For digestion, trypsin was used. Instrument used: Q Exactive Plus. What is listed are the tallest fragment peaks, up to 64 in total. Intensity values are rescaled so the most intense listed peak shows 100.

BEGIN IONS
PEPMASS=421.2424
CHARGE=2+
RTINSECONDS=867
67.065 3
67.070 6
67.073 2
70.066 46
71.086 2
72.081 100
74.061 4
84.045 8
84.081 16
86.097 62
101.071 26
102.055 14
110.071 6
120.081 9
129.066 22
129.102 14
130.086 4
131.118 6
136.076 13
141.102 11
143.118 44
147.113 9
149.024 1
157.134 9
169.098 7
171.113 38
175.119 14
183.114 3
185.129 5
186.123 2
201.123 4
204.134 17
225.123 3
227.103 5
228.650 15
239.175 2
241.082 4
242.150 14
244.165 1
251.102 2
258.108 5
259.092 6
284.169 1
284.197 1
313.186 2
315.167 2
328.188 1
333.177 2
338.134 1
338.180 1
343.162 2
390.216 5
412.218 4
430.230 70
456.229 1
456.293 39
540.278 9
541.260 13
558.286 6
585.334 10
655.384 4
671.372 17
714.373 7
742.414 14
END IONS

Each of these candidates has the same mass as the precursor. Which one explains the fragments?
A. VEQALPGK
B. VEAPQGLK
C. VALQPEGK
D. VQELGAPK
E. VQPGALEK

Answer: C
The counts of b and y ions that match are 3 for A, 2 for B, 9 for C, 3 for D and 2 for E.

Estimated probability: 0.99
Explained peaks: 70.066 = imm(P) | 72.081 = imm(V) | 84.045 = imm(E-H2O) | 84.081 = imm(K-NH3) | 86.097 = imm(L/I) | 101.071 = imm(Q) | 102.055 = imm(E) | 129.102 = y1-H2O | 130.086 = y1-NH3 | 143.118 = a2 | 147.113 = y1 | 157.134 = internal-AL-CO | 171.113 = b2 | 185.129 = internal-AL | 186.123 = y2-H2O | 204.134 = y2 | 227.103 = internal-PE | 242.150 = internal-LQ | 284.197 = b3 | 313.186 = internal-ALQ | 315.167 = y3-H2O | 333.177 = y3 | 412.218 = y4-H2O | 430.230 = y4 | 540.278 = y5-H2O | 541.260 = y5-NH3 | 558.286 = y5 | 671.372 = y6 | 742.414 = y7